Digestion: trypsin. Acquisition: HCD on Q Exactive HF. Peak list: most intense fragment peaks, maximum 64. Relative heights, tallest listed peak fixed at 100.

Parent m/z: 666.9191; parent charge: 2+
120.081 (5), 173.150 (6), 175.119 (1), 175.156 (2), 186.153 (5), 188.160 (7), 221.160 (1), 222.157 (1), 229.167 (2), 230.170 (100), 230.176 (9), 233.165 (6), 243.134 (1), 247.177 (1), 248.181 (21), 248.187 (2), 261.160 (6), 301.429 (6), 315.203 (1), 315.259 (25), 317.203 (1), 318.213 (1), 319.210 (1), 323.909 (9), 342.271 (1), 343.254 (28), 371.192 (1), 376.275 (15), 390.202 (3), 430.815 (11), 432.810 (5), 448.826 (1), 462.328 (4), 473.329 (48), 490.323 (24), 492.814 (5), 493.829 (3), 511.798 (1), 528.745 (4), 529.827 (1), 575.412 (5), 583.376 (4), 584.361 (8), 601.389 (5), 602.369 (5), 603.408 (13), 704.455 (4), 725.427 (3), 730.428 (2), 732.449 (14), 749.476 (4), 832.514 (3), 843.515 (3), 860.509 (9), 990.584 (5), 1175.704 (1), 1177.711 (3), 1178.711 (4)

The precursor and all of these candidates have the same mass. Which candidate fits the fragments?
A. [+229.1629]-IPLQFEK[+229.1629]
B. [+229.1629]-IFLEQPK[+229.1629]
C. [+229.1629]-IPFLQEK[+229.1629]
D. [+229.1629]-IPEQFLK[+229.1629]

Answer: B
Matched b and y fragment ions: 3 for A, 11 for B, 3 for C and 3 for D.

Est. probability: 0.99
Marked peaks:
immonium F 120.081
intact tag 230.170
internal FL-CO 233.165
internal LE 243.134
internal FL 261.160
a1 315.259
b1 343.254
internal LEQ 371.192
y1 376.275
internal FLE 390.202
a2 462.328
y2 473.329
b2 490.323
a3 575.412
y3-H2O 583.376
y3-NH3 584.361
y3 601.389
b3 603.408
a4 704.455
y4 730.428
b4 732.449
a5 832.514
y5 843.515
b5 860.509
y6 990.584